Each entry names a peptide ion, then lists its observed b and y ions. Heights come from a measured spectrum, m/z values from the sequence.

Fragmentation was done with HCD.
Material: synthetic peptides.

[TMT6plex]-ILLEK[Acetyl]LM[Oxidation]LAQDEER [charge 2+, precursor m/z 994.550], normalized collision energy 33
343.254   100.0 <b1>
456.338   69.0 <b2>
433.204   53.0 <y3>
569.422   43.0 <b3>
175.119   39.0 <y1>
304.162   37.0 <y2>
698.465   34.0 <b4>
868.570   30.0 <b5>
981.655   25.0 <b6>
747.327   16.0 <y6>
860.411   12.0 <y7>
676.290   11.0 <y5>
548.231   10.0 <y4>
564.849   7.0 <b7^2+>
1007.446   7.0 <y8>
1128.690   6.0 <b7>
1120.530   5.0 <y9>
1290.636   5.0 <y10>
1419.678   4.0 <y11>
1532.762   4.0 <y12>
1241.774   3.0 <b8>
1645.847   3.0 <y13>
1312.811   2.0 <b9>
1555.897   2.0 <b11>
621.391   1.0 <b8^2+>

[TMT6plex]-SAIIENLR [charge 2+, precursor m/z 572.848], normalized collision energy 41
175.119   100.0 <y1>
501.323   85.0 <b3>
388.239   47.0 <b2>
614.407   42.0 <b4>
743.450   36.0 <b5>
402.246   23.0 <y3>
317.202   21.0 <b1>
857.493   18.0 <b6>
288.203   10.0 <y2>
644.373   9.0 <y5>
757.457   8.0 <y6>
531.289   4.0 <y4>

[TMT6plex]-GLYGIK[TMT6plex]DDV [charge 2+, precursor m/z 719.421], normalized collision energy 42
620.361   100.0 <b4>
400.276   97.0 <b2>
287.192   91.0 <b1>
563.339   58.0 <b3>
660.882   43.0 <b8^2+>
603.368   39.0 <b7^2+>
733.445   37.0 <b5>
875.504   28.0 <y6>
1038.567   17.0 <y7>
545.855   12.0 <b6^2+>
818.482   9.0 <y5>
1151.651   6.0 <y8>

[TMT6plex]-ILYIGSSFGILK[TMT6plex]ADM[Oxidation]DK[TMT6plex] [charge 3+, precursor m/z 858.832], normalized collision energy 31
376.276   100.0 <y1>
969.079   82.4 <b14^2+>
343.254   76.5 <b1>
456.338   58.8 <b2>
1100.110   58.8 <b16^2+>
1116.621   58.8 <y16^2+>
619.402   52.9 <b3>
922.005   52.9 <y13^2+>
732.486   47.1 <b4>
876.047   47.1 <b12^2+>
876.539   47.1 <b6>
1060.079   47.1 <y15^2+>
978.547   41.2 <y14^2+>
638.338   35.3 <y3>
824.402   23.5 <y5>
911.566   23.5 <b13^2+>
591.334   11.8 <y6^2+>
647.876   11.8 <y7^2+>
732.928   11.8 <y9^2+>
753.365   11.8 <y4>
789.507   11.8 <b5>
806.463   11.8 <y10^2+>
849.979   11.8 <y11^2+>
893.495   11.8 <y12^2+>
963.571   11.8 <b7>
1167.661   11.8 <b9>
1280.745   11.8 <b10>
491.303   5.9 <y2>
1181.660   5.9 <y6>

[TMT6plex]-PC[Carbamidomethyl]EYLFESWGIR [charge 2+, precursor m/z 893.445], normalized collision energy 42
175.119   100.0 <y1>
616.296   82.0 <b3>
779.360   82.0 <b4>
618.336   78.0 <y5>
892.444   75.0 <b5>
1039.512   28.0 <b6>
531.304   23.0 <y4>
487.254   21.0 <b2>
1170.594   18.0 <y9>
1168.555   17.0 <b7>
894.447   16.0 <y7>
345.224   14.0 <y3>
1255.587   13.0 <b8>
288.203   10.0 <y2>
1007.531   10.0 <y8>
747.378   9.0 <y6>
1459.667   8.0 <y11>

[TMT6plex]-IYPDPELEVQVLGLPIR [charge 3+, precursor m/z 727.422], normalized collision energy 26
555.361   100.0 <y5>
668.445   69.4 <y6>
944.493   64.3 <b6>
895.572   53.1 <y8>
385.256   51.0 <y3>
718.397   42.9 <b4>
767.514   38.8 <y7>
1186.619   36.7 <b8>
1057.577   21.4 <b7>
498.340   19.4 <y4>
994.641   16.3 <y9>
1285.688   16.3 <b9>
1123.683   12.2 <y10>
506.318   9.2 <b2>
175.119   6.1 <y1>
497.824   4.1 <y9^2+>
1236.767   4.1 <y11>
1413.746   4.1 <b10>
334.726   2.0 <y6^2+>
343.254   2.0 <b1>
448.290   2.0 <y8^2+>
731.935   2.0 <y13^2+>
815.450   2.0 <b5>

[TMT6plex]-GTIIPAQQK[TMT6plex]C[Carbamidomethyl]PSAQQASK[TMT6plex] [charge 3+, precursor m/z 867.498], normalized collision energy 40
501.323   100.0 <b3>
614.407   78.0 <b4>
388.239   62.0 <b2>
1045.584   34.0 <y8>
463.308   24.0 <y2>
534.345   22.0 <y3>
376.276   21.0 <y1>
782.497   19.0 <b6>
994.043   17.0 <y14^2+>
662.403   14.0 <y4>
287.192   13.0 <b1>
1205.615   12.0 <y9>
790.462   10.0 <y5>
910.556   8.0 <b7>
698.440   7.0 <b9^2+>
778.455   6.0 <b10^2+>
948.531   6.0 <y7>
1038.615   4.0 <b8>
781.940   3.0 <y10^2+>
845.969   3.0 <y11^2+>
870.498   3.0 <b12^2+>
970.045   3.0 <b14^2+>
1050.585   3.0 <y15^2+>
711.460   2.0 <b5>
906.016   2.0 <b13^2+>
909.998   2.0 <y12^2+>
945.517   2.0 <y13^2+>
1034.075   2.0 <b15^2+>
1562.872   1.0 <y10>

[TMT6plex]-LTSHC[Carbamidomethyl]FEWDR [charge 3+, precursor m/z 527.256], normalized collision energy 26
752.336   100.0 <y5>
912.367   94.0 <y6>
414.715   93.0 <b5^2+>
531.334   67.0 <b3>
605.268   55.0 <y4>
175.119   52.0 <y1>
334.700   52.0 <b4^2+>
668.393   50.0 <b4>
552.771   38.0 <b7^2+>
476.225   35.0 <y3>
456.687   34.0 <y6^2+>
703.324   33.0 <b9^2+>
525.217   20.0 <y7^2+>
488.250   18.0 <b6^2+>
444.302   8.0 <b2>
290.146   6.0 <y2>
343.254   3.0 <b1>
645.811   3.0 <b8^2+>
376.672   2.0 <y5^2+>
619.256   2.0 <y9^2+>
828.424   2.0 <b5>
1049.426   2.0 <y7>